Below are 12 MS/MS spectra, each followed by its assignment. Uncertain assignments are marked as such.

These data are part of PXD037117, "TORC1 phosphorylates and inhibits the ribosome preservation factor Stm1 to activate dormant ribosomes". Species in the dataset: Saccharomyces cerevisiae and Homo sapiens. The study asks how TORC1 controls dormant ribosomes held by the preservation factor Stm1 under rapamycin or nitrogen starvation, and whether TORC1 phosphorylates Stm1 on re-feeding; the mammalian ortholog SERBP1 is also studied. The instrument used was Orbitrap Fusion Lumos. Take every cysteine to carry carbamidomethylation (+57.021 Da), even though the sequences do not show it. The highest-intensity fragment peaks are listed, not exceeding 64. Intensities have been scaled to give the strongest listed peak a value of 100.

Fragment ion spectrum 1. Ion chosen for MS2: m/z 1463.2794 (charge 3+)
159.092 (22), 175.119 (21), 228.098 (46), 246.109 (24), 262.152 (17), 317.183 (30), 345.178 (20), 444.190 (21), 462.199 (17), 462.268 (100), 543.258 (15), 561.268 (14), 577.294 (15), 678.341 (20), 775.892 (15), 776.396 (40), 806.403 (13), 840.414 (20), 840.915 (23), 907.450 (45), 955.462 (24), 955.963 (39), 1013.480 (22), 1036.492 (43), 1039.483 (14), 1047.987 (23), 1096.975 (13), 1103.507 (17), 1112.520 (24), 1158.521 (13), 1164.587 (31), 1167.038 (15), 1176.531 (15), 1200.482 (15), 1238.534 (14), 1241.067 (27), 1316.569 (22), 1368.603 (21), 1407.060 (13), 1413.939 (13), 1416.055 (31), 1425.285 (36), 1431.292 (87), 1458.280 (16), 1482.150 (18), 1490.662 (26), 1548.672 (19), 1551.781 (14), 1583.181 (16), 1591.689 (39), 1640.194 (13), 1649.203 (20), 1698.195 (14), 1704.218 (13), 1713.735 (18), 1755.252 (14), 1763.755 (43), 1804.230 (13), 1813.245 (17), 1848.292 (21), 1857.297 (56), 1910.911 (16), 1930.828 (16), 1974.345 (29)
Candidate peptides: unassigned
Observed mass: 4386.816 Da

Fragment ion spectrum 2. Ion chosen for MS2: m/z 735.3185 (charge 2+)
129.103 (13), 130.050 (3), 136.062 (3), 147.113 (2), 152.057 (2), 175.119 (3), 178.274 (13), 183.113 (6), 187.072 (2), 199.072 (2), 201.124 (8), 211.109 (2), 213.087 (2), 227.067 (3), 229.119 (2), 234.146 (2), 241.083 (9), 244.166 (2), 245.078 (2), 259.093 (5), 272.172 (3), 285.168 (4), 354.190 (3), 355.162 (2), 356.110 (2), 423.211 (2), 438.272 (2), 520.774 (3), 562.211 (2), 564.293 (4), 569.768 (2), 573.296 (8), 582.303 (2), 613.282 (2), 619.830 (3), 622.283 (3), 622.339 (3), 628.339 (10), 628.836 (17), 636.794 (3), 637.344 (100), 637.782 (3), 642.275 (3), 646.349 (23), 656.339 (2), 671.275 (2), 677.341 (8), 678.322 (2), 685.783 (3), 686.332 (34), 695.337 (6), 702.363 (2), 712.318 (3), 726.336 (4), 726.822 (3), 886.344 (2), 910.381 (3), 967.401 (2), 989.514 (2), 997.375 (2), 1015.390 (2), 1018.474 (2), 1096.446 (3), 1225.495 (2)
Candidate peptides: {"RQS[Phospho]S[Phospho]SRFNLSK": "45%", "RQS[Phospho]SS[Phospho]RFNLSK": "45%"}
Observed mass: 1468.622 Da
Peak annotations (top candidate): 129.103 -> y1-H2O, 147.113 -> y1, 234.146 -> y2, 285.168 -> b2, 354.190 -> b3-H3PO4, 562.211 -> b8²⁺, 569.768 -> b9-H3PO4²⁺, 613.282 -> b10-H3PO4²⁺, 686.332 -> p-H3PO4²⁺, 1018.474 -> y8

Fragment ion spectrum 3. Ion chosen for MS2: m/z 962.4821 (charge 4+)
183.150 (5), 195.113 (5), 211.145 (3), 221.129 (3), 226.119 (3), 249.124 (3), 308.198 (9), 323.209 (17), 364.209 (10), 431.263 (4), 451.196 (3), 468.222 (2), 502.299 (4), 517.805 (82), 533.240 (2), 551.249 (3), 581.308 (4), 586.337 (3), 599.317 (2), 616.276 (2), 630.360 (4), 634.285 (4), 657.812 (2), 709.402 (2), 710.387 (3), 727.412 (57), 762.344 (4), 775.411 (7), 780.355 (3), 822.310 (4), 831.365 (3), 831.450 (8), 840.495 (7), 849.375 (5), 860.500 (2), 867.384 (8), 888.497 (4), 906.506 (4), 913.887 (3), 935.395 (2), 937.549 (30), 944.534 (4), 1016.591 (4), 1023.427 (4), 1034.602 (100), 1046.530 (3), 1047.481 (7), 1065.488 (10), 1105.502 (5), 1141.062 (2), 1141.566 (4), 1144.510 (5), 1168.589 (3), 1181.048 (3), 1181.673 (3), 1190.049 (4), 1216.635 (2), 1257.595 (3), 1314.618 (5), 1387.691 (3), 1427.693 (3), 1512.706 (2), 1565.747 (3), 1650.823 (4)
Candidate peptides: {"FTSSQTQSPTPPKPPS[Phospho]PSFELGLSSFPPLPGAAGNLK": "65%", "FTSSQTQSPTPPKPPSPS[Phospho]FELGLSSFPPLPGAAGNLK": "10%", "FTSSQTQSPT[Phospho]PPKPPSPSFELGLSSFPPLPGAAGNLK": "5%"}
Observed mass: 3845.899 Da
Peak annotations (top candidate): 183.150 -> PL-CO internal, 195.113 -> PP internal, 211.145 -> PL internal, 221.129 -> a2, 226.119 -> PGA internal, 249.124 -> b2, 308.198 -> PPL internal, 323.209 -> PPK internal, 364.209 -> y8²⁺, 431.263 -> y4, 468.222 -> PGAAGN internal, 502.299 -> y5, 517.805 -> y11²⁺, 533.240 -> b5-H2O, 551.249 -> b5, 630.360 -> y7, 634.285 -> b6-H2O, 710.387 -> y8-NH3, 727.412 -> y8, 762.344 -> b7-H2O, 780.355 -> b7, 840.495 -> y9, 849.375 -> b8-H2O, 867.384 -> b8, 937.549 -> y10, 1034.602 -> y11, 1047.481 -> b10-H2O, 1065.488 -> b10, 1141.062 -> b22-H3PO4²⁺, 1141.566 -> b22-H3PO4²⁺ isotope, 1181.048 -> b22-H2O²⁺, 1181.673 -> y12, 1190.049 -> b22²⁺, 1387.691 -> b13, 1650.823 -> b16-H3PO4

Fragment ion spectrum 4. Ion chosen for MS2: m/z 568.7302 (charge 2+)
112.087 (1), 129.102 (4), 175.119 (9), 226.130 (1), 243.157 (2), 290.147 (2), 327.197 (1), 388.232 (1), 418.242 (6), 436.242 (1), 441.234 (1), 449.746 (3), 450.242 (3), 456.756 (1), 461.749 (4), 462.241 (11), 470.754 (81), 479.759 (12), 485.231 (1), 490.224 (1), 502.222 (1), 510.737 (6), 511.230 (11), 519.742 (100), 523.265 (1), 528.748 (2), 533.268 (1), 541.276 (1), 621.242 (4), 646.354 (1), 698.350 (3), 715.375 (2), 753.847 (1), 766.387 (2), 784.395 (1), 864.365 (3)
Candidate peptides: {"S[Phospho]RS[Phospho]IDKDR": "99%"}
Modified residues: phosphorylation on S1 and phosphorylation on S3; Elemental formula: C38H71N15O21P2; Calculated mass: 1135.4424 Da; Share of listed intensity explained: 46%; Observed mass: 1135.446 Da; Order taken from the database: R2-S3
Peak annotations: 112.087 -> immonium R-NH3, 175.119 -> y1, 226.130 -> b2-H3PO4, 290.147 -> y2, 418.242 -> y3, 436.242 -> y7-H3PO4²⁺, 485.231 -> y7²⁺, 519.742 -> p-H3PO4²⁺, 533.268 -> y4, 621.242 -> b5-H3PO4, 646.354 -> y5, 715.375 -> y6-H3PO4, 864.365 -> b7-H3PO4

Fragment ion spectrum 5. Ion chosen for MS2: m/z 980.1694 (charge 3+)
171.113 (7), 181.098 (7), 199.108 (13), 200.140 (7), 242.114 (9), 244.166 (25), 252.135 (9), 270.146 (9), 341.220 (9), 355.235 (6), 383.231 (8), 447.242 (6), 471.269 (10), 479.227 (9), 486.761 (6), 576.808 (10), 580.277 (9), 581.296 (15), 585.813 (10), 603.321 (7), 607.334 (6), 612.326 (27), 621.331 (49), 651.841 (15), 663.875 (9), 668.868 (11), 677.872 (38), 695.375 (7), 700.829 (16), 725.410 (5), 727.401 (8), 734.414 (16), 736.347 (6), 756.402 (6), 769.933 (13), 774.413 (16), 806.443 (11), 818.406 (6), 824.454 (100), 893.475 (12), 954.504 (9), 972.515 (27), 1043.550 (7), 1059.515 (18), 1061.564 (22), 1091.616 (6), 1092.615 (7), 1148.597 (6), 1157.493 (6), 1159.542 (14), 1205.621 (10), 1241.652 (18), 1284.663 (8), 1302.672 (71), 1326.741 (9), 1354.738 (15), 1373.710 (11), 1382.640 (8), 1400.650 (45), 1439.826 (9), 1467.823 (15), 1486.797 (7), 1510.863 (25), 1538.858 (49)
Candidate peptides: {"RKADTTTPTPTAILAPGSPAS[Phospho]PPGSLEPK": "99%"}
Modified residues: phosphorylation on S21; Elemental formula: C125H209N34O45P; Calculated mass: 2937.4849 Da; Share of listed intensity explained: 86%; Observed mass: 2937.486 Da; Order taken from the database: R1-D4, P8-T9, P10-T11, P16-S18, P19-S21, P23-E27, P28-K29
Peak annotations: 171.113 -> TP-CO internal, 181.098 -> TP-H2O internal, 199.108 -> TP internal, 200.140 -> KA internal, 242.114 -> PGS internal, 244.166 -> y2, 252.135 -> PPG internal, 270.146 -> PTA internal, 383.231 -> PTAI internal, 447.242 -> y9-H3PO4²⁺, 471.269 -> b4, 486.761 -> b9²⁺, 576.808 -> b11-H2O²⁺, 580.277 -> y11²⁺, 581.296 -> PPGSLE internal, 585.813 -> b11²⁺, 621.331 -> b12²⁺, 651.841 -> y14-H3PO4²⁺, 668.868 -> b13-H2O²⁺, 677.872 -> b13²⁺, 700.829 -> y14²⁺, 725.410 -> b14-H2O²⁺, 727.401 -> y7, 734.414 -> b14²⁺, 736.347 -> y15²⁺, 756.402 -> b7-H2O, 769.933 -> b15²⁺, 774.413 -> b7, 806.443 -> y8-H2O, 824.454 -> y8, 893.475 -> y9-H3PO4, 954.504 -> b9-H2O, 972.515 -> b9, 1061.564 -> y11-H3PO4, 1148.597 -> y12-H3PO4, 1159.542 -> y11, 1205.621 -> y13-H3PO4, 1241.652 -> b12, 1302.672 -> y14-H3PO4, 1326.741 -> a13, 1354.738 -> b13, 1373.710 -> y15-H3PO4, 1382.640 -> y14-H2O, 1400.650 -> y14, 1439.826 -> a14, 1467.823 -> b14, 1486.797 -> y16-H3PO4, 1510.863 -> a15, 1538.858 -> b15

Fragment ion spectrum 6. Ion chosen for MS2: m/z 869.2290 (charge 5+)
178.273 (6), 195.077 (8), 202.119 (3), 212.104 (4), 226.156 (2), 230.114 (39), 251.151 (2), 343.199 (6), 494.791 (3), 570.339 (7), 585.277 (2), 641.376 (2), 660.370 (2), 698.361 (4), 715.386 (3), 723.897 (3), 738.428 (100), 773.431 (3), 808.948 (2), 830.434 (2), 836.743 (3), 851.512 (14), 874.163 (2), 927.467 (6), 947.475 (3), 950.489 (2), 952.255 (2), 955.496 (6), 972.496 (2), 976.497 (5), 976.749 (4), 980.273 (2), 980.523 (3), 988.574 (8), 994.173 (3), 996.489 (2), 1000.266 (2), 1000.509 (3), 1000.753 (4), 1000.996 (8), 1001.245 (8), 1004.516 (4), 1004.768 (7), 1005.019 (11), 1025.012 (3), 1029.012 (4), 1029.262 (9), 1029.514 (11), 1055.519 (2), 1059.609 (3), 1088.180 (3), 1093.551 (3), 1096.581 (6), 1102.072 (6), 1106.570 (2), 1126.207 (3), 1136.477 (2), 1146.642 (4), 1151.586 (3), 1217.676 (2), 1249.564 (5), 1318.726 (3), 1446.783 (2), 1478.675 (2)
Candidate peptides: none found
Observed mass: 4341.109 Da

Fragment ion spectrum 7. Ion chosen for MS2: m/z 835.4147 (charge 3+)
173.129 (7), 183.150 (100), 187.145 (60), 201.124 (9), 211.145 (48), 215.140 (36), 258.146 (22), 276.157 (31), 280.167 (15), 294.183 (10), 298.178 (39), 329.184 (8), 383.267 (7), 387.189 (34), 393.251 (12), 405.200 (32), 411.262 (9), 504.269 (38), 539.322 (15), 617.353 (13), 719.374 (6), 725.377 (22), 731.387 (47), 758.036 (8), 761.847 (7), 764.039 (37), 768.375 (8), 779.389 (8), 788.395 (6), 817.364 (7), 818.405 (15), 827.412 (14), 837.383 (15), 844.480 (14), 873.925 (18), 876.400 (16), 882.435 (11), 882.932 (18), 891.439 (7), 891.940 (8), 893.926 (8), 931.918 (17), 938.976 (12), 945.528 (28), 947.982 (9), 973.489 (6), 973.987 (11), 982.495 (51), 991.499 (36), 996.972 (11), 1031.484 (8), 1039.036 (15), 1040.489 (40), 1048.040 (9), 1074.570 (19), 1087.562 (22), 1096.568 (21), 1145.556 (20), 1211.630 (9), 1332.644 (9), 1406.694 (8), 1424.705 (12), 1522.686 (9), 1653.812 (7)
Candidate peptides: {"ITPLSLQTQGSS[Phospho]HETLNIVEEK": "50%", "ITPLSLQTQGS[Phospho]SHETLNIVEEK": "45%"}
Observed mass: 2503.222 Da
Peak annotations (top candidate): 173.129 -> LS-CO internal, 183.150 -> PL-CO internal, 187.145 -> a2, 201.124 -> LS internal, 211.145 -> PL internal, 215.140 -> b2, 258.146 -> y2-H2O, 276.157 -> y2, 280.167 -> PLS-H2O internal, 294.183 -> b3-H2O, 298.178 -> PLS internal, 329.184 -> SLQ internal, 387.189 -> y3-H2O, 405.200 -> y3, 411.262 -> PLSL internal, 504.269 -> y4, 539.322 -> PLSLQ internal, 617.353 -> y5, 761.847 -> y13²⁺, 764.039 -> y20³⁺, 817.364 -> y14-NH3²⁺, 827.412 -> y15-H3PO4²⁺, 844.480 -> y7, 876.400 -> y15²⁺, 891.439 -> y16-H3PO4²⁺, 891.940 -> y16-H3PO4²⁺ isotope, 931.918 -> y16-NH3²⁺, 945.528 -> y8, 947.982 -> y17-H3PO4²⁺, 991.499 -> y18-H3PO4²⁺, 996.972 -> y17²⁺, 1031.484 -> y18-H2O²⁺, 1040.489 -> y18²⁺, 1048.040 -> y19-H3PO4²⁺, 1074.570 -> y9, 1096.568 -> y20-H3PO4²⁺, 1145.556 -> y20²⁺, 1211.630 -> y10, 1424.705 -> y13-H3PO4, 1522.686 -> y13, 1653.812 -> y15-H3PO4

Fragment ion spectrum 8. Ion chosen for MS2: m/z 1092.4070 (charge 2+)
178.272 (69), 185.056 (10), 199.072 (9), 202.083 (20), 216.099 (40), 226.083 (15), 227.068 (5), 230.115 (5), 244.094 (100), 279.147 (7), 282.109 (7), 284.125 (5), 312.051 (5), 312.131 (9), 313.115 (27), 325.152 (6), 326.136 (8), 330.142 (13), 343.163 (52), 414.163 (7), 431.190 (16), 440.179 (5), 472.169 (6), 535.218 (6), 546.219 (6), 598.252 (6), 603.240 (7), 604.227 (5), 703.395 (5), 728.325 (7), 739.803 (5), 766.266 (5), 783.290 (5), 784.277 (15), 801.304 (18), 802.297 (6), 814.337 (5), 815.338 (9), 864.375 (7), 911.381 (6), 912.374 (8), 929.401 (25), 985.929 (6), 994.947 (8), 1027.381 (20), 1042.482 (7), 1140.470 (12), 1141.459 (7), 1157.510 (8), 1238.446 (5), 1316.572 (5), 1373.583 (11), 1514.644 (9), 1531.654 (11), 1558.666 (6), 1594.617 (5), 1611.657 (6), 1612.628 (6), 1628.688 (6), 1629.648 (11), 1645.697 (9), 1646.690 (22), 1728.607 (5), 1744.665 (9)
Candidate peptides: {"NEVNGTSEDIKS[Phospho]EGDTQS[Phospho]N": "90%", "NEVNGTSEDIKS[Phospho]EGDT[Phospho]QSN": "5%"}
Modified residues: phosphorylation on S12 and phosphorylation on S18; Elemental formula: C78H128N24O45P2; Calculated mass: 2182.7941 Da; Share of listed intensity explained: 47%; Observed mass: 2182.799 Da; Order taken from the database: N1-E2, N4-D9, I10-N19
Peak annotations (top candidate): 202.083 -> y2-H3PO4, 216.099 -> a2, 226.083 -> b2-H2O, 227.068 -> b2-NH3, 230.115 -> TQ internal, 244.094 -> b2, 325.152 -> b3-H2O, 326.136 -> b3-NH3, 330.142 -> y3-H3PO4, 343.163 -> b3, 431.190 -> y4-H3PO4, 440.179 -> b4-NH3, 546.219 -> y5-H3PO4, 598.252 -> b6-NH3, 603.240 -> y6-H3PO4, 814.337 -> b8-NH3, 815.338 -> y15-H3PO4²⁺, 1027.381 -> y9-H3PO4, 1140.470 -> y10-H3PO4, 1141.459 -> y10-H3PO4 isotope, 1238.446 -> y10, 1629.648 -> y15-H3PO4

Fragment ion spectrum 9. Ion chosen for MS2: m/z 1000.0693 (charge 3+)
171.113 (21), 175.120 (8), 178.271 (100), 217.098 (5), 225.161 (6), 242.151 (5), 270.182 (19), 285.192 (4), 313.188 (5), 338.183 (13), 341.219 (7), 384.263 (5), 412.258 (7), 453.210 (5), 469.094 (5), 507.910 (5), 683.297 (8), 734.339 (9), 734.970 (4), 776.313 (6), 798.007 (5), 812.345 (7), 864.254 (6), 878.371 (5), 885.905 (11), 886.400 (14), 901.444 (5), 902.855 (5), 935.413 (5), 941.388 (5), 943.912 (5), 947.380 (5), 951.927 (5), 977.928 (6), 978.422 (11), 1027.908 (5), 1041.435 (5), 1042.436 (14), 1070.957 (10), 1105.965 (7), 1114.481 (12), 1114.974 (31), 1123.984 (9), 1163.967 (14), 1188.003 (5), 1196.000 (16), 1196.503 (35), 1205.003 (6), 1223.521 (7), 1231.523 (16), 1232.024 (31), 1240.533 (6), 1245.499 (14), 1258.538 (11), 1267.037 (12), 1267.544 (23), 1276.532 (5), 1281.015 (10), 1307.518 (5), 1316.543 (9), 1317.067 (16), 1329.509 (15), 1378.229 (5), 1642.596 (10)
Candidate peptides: none found
Observed mass: 2997.186 Da

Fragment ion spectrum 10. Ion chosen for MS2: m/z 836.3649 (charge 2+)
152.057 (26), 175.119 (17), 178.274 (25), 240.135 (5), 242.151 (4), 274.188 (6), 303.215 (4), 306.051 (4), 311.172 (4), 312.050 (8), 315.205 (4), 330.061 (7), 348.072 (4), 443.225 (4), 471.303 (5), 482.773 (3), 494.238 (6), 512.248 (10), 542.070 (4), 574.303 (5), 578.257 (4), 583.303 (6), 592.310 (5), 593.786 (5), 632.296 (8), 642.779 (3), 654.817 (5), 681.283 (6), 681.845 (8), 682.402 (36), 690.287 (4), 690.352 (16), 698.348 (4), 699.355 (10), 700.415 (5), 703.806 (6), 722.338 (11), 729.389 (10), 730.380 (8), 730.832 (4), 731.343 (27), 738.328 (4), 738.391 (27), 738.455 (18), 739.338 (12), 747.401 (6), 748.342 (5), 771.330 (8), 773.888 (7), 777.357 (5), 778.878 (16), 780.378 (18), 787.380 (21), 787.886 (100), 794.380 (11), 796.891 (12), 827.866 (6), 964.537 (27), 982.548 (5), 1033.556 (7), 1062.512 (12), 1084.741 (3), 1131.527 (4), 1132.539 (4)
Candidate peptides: {"LGAS[Phospho]NSPGQPNS[Phospho]VKR": "55%", "LGASNS[Phospho]PGQPNS[Phospho]VKR": "45%"}
Observed mass: 1670.715 Da
Peak annotations (top candidate): 175.119 -> y1, 242.151 -> b3, 303.215 -> y2, 311.172 -> b4-H3PO4, 471.303 -> y4-H3PO4, 482.773 -> y9-H3PO4²⁺, 494.238 -> PGQPN internal, 512.248 -> b6-H3PO4, 583.303 -> y11-H3PO4²⁺, 632.296 -> y11²⁺, 682.402 -> y6-H3PO4, 730.832 -> y14-H3PO4²⁺, 780.378 -> y6, 787.380 -> p-H3PO4²⁺, 794.380 -> b9-H3PO4, 964.537 -> y9-H3PO4, 1062.512 -> y9, 1131.527 -> y10-H2O, 1132.539 -> y10-H2O isotope

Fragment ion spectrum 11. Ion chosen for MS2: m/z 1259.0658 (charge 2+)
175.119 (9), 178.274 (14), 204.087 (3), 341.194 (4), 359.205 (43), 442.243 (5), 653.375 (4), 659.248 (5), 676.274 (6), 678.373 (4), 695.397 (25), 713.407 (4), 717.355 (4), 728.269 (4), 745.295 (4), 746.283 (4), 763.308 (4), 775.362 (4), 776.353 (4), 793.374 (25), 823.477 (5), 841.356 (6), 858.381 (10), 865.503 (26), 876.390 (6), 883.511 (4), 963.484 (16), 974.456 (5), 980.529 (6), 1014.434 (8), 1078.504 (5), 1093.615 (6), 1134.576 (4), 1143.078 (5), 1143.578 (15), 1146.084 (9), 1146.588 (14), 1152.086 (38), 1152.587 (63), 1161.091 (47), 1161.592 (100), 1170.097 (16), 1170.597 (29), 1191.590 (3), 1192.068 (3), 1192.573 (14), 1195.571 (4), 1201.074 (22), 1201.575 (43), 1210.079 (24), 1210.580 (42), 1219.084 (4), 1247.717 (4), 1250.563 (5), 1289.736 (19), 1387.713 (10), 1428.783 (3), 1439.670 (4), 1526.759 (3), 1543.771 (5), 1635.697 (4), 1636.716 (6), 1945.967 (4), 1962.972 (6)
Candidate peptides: {"AGMSSNQSISS[Phospho]PVLDAVPRT[Phospho]PSR": "80%", "AGMSSNQSIS[Phospho]SPVLDAVPRT[Phospho]PSR": "15%"}
Observed mass: 2516.117 Da
Peak annotations (top candidate): 175.119 -> y1, 341.194 -> y3-H2O, 359.205 -> y3, 442.243 -> y4-H3PO4, 659.248 -> b7-NH3, 676.274 -> b7, 695.397 -> y6-H3PO4, 745.295 -> b8-H2O, 746.283 -> b8-NH3, 763.308 -> b8, 775.362 -> y6-H2O, 776.353 -> y6-NH3, 793.374 -> y6, 858.381 -> b9-H2O, 865.503 -> y8-H3PO4, 876.390 -> b9, 963.484 -> y8, 980.529 -> y9-H3PO4, 1078.504 -> y9, 1093.615 -> y10-H3PO4, 1191.590 -> y10, 1210.079 -> p-H3PO4²⁺, 1210.580 -> p-H3PO4²⁺ isotope, 1250.563 -> p-NH3²⁺, 1289.736 -> y12-H3PO4, 1387.713 -> y12, 1543.771 -> y14-H3PO4

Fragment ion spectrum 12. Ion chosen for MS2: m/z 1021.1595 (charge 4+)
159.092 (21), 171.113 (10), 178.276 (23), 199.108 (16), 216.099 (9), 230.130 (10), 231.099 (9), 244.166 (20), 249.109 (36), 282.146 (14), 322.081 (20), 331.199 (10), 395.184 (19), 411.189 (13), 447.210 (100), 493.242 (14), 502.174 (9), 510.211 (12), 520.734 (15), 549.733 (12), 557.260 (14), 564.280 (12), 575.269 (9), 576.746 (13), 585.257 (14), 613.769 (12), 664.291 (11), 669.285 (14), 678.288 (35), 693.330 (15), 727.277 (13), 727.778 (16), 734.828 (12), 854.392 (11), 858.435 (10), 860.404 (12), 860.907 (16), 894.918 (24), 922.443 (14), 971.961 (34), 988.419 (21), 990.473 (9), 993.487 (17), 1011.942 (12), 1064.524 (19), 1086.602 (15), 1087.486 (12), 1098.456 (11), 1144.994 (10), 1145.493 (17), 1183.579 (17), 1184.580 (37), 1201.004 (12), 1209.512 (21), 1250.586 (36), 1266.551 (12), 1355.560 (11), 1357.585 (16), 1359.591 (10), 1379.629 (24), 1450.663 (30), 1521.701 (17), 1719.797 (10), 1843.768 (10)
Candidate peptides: not identified
Observed mass: 4080.609 Da